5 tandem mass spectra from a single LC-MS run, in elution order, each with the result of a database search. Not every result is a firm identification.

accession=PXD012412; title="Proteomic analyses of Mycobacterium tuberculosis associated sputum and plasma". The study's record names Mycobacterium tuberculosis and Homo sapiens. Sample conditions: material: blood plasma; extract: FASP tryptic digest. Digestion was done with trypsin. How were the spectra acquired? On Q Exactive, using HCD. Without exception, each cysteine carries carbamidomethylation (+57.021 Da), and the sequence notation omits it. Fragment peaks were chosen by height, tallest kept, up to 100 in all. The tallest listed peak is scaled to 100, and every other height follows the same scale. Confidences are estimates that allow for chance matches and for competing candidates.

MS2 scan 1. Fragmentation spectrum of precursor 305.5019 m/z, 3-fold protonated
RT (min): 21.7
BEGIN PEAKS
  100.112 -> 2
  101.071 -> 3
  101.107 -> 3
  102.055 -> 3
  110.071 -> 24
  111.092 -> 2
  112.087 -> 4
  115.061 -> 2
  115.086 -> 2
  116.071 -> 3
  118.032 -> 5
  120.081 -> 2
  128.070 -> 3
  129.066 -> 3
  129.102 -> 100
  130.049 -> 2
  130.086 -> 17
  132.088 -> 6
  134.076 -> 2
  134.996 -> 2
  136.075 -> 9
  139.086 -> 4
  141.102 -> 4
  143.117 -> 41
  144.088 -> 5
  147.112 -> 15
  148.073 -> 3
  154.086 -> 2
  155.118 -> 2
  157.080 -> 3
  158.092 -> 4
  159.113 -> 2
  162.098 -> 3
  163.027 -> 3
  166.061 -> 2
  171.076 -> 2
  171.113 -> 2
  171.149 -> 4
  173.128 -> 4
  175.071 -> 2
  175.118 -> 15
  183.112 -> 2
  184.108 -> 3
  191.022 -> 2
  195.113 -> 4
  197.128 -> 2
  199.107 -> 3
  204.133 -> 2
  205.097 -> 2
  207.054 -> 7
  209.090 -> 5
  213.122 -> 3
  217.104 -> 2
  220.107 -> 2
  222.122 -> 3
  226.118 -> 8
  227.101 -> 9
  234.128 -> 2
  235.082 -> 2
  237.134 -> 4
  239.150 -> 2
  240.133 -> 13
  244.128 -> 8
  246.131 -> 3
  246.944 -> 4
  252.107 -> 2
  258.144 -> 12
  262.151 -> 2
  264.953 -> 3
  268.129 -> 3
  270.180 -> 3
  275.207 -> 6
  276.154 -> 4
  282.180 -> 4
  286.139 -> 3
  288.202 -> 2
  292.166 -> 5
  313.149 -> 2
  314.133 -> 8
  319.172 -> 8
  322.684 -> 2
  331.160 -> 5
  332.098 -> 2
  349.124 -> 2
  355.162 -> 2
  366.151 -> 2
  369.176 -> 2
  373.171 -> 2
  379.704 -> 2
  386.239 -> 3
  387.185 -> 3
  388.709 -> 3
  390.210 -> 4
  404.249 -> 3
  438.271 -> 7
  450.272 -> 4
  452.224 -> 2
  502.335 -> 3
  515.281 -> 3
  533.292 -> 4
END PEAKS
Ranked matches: unassigned

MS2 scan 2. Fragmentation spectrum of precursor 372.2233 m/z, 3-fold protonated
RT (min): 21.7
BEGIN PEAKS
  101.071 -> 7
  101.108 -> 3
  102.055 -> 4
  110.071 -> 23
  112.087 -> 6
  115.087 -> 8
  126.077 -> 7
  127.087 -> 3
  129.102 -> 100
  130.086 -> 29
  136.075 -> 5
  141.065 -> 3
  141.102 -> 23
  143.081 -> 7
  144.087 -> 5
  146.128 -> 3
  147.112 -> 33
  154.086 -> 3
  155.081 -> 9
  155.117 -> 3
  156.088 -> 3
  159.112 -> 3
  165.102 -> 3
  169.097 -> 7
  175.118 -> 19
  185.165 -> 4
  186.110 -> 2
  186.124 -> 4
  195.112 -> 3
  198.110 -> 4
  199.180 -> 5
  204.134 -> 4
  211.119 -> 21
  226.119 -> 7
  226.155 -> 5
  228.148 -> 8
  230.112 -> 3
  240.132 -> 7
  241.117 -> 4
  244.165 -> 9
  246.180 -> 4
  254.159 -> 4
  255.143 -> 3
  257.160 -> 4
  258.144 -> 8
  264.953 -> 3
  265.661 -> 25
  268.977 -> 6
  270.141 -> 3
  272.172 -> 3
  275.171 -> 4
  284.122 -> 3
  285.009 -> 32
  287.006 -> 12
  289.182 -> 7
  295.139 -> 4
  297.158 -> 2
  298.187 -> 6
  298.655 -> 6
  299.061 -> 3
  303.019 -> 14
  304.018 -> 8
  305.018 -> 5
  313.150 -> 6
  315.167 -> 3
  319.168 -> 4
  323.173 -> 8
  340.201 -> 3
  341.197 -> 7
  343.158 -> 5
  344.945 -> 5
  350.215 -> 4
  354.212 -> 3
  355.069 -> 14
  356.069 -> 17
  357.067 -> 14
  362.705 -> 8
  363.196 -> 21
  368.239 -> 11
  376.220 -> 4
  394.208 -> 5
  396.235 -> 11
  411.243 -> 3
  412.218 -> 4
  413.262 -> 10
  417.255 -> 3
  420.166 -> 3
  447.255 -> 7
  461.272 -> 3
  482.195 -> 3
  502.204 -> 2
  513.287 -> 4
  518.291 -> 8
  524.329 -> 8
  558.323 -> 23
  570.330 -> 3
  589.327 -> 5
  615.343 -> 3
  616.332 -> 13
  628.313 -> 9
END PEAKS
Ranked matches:
1. ARPAKAAATQK isolated at M+2	confident, 99%
Identified fragments:
  101.071 Imm-Q
  101.108 Imm-K
  112.087 Imm-R-NH3
  129.102 y(1)-H2O
  130.086 y(1)-NH3
  147.112 y(1)
  211.119 b(2)-NH3
  228.148 b(2)
  257.160 y(2)-H2O
  258.144 y(2)-NH3
  275.171 y(2)
  289.182 b(6)-H2O++
  298.187 b(6)++
  315.167 int AAAT
  368.239 a(4)
  376.220 y(3)
  396.235 b(4)
  447.255 y(4)
  518.291 y(5)
  524.329 b(5)
  589.327 y(6)

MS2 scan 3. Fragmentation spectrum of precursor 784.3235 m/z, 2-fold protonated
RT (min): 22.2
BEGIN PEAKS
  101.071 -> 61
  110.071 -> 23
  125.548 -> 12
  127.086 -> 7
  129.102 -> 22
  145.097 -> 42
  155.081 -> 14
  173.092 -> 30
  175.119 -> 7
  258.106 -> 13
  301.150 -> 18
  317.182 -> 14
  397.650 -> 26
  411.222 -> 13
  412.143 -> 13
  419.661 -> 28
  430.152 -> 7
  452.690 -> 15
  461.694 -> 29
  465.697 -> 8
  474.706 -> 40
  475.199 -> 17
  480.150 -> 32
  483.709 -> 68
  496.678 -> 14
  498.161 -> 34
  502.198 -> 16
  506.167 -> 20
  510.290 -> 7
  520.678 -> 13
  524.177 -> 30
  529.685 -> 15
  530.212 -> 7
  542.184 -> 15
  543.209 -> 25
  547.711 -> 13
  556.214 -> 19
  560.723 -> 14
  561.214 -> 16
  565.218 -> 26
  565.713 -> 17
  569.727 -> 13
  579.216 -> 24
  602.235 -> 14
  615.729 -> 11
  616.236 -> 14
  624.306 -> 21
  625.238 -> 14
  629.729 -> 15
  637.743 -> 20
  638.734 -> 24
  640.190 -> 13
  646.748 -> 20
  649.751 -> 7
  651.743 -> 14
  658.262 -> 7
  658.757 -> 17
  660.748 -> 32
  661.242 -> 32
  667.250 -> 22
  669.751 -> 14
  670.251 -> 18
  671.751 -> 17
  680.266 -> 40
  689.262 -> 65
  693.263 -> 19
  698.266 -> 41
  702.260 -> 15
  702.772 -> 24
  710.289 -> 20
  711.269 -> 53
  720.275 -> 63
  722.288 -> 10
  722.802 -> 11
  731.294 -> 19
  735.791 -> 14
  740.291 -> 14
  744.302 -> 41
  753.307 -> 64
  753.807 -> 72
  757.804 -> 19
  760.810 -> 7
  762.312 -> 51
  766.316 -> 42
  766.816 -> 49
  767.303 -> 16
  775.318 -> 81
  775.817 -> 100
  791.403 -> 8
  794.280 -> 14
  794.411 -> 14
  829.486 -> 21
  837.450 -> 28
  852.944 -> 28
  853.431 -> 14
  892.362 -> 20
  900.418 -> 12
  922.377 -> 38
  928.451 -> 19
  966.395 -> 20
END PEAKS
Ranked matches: none found

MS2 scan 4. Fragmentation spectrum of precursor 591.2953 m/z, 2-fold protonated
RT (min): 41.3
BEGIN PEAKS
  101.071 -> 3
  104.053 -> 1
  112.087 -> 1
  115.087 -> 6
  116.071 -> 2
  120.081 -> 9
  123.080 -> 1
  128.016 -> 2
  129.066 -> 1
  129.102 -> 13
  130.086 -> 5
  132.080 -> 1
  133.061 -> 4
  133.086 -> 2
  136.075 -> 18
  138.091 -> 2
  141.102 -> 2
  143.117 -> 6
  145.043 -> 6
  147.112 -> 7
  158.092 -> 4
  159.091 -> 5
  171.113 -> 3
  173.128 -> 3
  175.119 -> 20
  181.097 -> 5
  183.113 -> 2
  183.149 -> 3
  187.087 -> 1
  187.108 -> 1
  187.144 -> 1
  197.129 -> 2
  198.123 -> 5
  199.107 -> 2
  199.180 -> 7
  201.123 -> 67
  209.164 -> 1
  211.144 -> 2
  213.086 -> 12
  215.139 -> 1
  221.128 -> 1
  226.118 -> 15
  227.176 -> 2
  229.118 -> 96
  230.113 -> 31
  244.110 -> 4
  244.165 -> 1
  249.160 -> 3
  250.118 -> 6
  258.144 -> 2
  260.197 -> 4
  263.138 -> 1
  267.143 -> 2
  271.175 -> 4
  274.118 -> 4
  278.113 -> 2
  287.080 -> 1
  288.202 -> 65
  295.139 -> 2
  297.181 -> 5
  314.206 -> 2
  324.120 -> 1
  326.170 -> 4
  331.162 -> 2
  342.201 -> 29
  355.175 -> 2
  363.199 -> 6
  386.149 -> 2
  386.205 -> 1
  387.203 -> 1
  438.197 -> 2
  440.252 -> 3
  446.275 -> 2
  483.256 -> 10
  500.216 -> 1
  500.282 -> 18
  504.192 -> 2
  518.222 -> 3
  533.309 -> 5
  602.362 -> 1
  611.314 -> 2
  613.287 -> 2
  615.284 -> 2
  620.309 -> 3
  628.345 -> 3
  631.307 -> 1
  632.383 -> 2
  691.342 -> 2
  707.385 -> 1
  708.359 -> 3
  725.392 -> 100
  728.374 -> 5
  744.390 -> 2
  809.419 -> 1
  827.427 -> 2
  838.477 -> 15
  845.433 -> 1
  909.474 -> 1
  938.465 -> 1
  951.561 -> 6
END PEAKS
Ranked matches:
1. GPSEFLCELK isolated at M+2	possible, 50%
Identified fragments:
  120.081 Imm-F
  129.102 y(1)-H2O
  130.086 y(1)-NH3
  147.112 y(1)
  260.197 y(2)
  500.216 b(5)-H2O
  518.222 b(5)
  631.307 b(6)
  809.419 y(6)
  938.465 y(7)

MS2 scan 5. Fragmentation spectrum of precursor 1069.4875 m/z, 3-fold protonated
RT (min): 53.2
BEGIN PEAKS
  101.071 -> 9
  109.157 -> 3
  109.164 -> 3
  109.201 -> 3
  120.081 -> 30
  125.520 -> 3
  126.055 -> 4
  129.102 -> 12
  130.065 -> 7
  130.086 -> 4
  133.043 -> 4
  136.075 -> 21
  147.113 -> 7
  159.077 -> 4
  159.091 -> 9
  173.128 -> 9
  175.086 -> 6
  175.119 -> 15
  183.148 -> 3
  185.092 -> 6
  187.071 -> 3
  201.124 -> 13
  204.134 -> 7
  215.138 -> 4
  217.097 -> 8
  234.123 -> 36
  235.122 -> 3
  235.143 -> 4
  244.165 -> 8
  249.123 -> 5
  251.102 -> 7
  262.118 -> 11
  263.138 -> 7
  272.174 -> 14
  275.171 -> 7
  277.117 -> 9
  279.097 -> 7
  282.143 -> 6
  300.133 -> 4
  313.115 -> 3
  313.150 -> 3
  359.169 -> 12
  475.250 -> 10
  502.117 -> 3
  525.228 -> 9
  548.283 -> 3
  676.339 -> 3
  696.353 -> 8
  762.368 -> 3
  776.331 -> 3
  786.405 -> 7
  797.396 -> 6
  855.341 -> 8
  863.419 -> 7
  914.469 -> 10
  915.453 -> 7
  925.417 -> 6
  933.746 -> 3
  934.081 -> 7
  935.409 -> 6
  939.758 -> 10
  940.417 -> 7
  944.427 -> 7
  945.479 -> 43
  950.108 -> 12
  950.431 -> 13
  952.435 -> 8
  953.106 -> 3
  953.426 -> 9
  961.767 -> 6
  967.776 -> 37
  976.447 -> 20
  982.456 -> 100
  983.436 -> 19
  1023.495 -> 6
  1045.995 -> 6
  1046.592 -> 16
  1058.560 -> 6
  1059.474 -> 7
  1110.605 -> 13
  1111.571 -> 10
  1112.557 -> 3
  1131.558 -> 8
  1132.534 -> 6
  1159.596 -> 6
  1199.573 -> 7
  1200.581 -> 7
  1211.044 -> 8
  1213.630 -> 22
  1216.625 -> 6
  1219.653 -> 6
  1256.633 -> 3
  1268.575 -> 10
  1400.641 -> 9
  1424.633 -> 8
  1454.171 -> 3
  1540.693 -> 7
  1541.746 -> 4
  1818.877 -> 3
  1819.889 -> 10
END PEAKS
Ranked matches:
1. NFPPSQDASGDLYTTSSQLTLPATQCLAGK and a calcium ion in place of two protons (+37.947 Da), position not fixed by the fragments	possible, 40%
Identified fragments:
  101.071 Imm-Q
  120.081 Imm-F
  129.102 y(1)-H2O
  130.086 y(1)-NH3
  133.043 Imm-C(cam)
  136.075 Imm-Y
  147.113 y(1)
  204.134 y(2)
  234.123 a(2)
  262.118 b(2)
  275.171 y(3)
  282.143 int PPS
  313.150 int PSQ
  359.169 b(3)
  525.228 int PPSQD
  548.283 y(5)
  676.339 y(6)
  944.427 b(9)
  945.479 y(9)
  982.456 y(28)+++
  983.436 b(10)-H2O
  1058.560 y(10)
  1159.596 y(11)
  1211.044 y(23)++
  1268.575 y(24)++
  1424.633 y(27)++